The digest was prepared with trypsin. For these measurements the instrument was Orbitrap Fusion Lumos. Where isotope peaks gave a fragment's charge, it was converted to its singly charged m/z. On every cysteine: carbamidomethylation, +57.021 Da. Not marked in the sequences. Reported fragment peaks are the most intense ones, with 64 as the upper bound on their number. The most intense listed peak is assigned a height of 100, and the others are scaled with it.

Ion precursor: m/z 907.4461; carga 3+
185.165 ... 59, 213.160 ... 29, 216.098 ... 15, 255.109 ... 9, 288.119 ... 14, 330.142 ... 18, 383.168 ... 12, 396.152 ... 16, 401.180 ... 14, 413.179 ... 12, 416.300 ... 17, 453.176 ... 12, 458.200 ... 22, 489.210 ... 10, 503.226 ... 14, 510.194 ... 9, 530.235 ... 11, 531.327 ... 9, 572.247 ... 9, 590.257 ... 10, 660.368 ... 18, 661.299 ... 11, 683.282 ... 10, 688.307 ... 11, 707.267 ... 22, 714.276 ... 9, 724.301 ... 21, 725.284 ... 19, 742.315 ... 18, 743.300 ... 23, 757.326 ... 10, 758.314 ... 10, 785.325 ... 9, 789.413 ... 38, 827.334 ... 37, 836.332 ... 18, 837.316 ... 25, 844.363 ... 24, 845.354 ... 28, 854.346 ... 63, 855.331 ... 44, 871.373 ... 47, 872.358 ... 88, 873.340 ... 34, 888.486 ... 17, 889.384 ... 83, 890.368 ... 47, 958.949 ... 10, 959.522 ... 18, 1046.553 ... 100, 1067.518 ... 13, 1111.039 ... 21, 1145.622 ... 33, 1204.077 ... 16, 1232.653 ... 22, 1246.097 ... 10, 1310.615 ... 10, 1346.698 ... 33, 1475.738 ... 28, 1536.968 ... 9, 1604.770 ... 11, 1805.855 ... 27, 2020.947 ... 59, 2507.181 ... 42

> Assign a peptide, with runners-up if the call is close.
VLTDASLSQSNEENSVSAVEEDKIR
Match probability: 0.99

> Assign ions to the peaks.
ion	m/z
a2	185.165
b2	213.160
TDA internal	288.119
QSN internal	330.142
y3	416.300
y4	531.327
y5	660.368
y6	789.413
y7	888.486
y17-17(2+)	958.949
y8	959.522
y9	1046.553
y19(2+)	1067.518
y20(2+)	1111.039
y10	1145.622
y22(2+)	1204.077
y11	1232.653
y12	1346.698
y13	1475.738
y14	1604.770
y16	1805.855
y18	2020.947

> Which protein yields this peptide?
UBP3-associated protein BRE5 (BRE5, P53741), residues 149 to 173.